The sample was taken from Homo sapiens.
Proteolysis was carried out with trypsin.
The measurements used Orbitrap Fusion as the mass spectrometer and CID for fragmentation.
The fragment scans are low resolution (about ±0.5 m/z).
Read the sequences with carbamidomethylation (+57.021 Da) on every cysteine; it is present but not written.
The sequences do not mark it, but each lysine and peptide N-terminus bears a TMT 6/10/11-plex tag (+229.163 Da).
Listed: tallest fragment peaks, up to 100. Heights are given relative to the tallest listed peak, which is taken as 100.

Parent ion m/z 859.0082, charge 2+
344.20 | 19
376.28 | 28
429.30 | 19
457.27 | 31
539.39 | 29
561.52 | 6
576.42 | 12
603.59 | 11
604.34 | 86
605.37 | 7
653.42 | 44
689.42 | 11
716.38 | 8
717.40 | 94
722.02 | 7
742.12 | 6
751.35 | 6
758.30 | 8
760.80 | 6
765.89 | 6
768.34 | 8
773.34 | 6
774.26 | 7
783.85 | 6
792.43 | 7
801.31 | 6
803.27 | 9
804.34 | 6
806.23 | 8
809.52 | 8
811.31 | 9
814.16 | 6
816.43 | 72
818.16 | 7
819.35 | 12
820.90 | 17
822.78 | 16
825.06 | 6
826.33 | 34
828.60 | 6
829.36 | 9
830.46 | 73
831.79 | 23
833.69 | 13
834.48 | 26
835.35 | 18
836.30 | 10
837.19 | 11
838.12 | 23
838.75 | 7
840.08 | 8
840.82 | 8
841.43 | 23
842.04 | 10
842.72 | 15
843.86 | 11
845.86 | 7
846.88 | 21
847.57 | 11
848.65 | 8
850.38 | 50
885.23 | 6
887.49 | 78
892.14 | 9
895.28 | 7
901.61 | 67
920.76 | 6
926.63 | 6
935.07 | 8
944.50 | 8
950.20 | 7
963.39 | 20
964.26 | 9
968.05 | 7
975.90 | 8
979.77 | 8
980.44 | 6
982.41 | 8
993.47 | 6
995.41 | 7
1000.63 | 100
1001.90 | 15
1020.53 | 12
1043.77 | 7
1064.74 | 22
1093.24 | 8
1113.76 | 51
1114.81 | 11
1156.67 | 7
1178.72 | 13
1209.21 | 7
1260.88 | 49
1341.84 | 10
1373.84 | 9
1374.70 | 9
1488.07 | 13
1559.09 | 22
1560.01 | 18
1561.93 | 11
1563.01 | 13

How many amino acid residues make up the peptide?
Peptide length = 10 residues.

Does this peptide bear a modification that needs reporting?
No modifications to list.

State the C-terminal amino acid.
K (lysine).

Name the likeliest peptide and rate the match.
- NLFILAYNYK [0.99]

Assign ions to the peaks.
- b1, 344.20
- y1, 376.28
- a2, 429.30
- b2, 457.27
- y2, 539.39
- a3, 576.42
- b3, 604.34
- b3 13C, 605.37
- y3, 653.42
- a4, 689.42
- b4, 717.40
- y4, 816.43
- b5, 830.46
- precursor-H2O(2+), 850.38
- y5, 887.49
- b6, 901.61
- y6, 1000.63
- b7, 1064.74
- y7, 1113.76
- y7 13C, 1114.81
- b8, 1178.72
- y8, 1260.88
- b9, 1341.84
- y9, 1373.84
- y9 13C, 1374.70

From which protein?
Fatty acid CoA ligase Acsl3 (ACSL3, O95573), residues 407 to 416.